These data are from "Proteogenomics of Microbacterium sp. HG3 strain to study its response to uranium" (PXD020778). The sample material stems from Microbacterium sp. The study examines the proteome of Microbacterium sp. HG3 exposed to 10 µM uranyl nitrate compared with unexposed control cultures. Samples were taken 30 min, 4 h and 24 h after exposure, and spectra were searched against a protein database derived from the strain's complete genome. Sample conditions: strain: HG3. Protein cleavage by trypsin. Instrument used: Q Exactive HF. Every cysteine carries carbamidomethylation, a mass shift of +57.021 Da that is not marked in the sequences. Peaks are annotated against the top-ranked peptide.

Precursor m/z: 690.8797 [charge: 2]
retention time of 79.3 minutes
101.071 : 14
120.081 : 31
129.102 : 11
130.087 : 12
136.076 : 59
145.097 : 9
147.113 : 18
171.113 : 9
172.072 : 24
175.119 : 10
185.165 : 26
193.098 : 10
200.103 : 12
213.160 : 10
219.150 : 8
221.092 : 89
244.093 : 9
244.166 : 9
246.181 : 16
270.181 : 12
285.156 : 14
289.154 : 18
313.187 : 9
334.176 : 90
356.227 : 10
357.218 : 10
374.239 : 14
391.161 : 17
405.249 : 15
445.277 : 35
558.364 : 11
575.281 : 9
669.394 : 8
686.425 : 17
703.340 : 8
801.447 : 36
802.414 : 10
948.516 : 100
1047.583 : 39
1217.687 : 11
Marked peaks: 147.113 [y1]; 246.181 [y2]; 374.239 [y3]; 445.277 [y4]; 558.364 [y5]; 686.425 [y6]; 801.447 [y7]; 948.516 [y8]; 1047.583 [y9]; 1217.687 [y11]; 221.092 [b2]; 334.176 [b3]; 129.102 [y1-H2O]; 130.087 [y1-NH3]; 356.227 [y3-H2O]; 669.394 [y6-NH3]; 193.098 [a2]; 171.113 [internal GL]; 185.165 [internal LV-CO]; 200.103 [internal AQ]; 213.160 [internal LV]; 244.093 [internal DQ]; 270.181 [internal GLV]; 313.187 [internal QIA]; 391.161 [internal FDQ]; 101.071 [imm Q]; 120.081 [imm F]; 136.076 [imm Y]
Possible sequences:
  YGLVFDQIAQVK (prob. 99%)
Mods: none
Calculated monoisotopic mass: 1379.7449 Da
Matched intensity: 83%
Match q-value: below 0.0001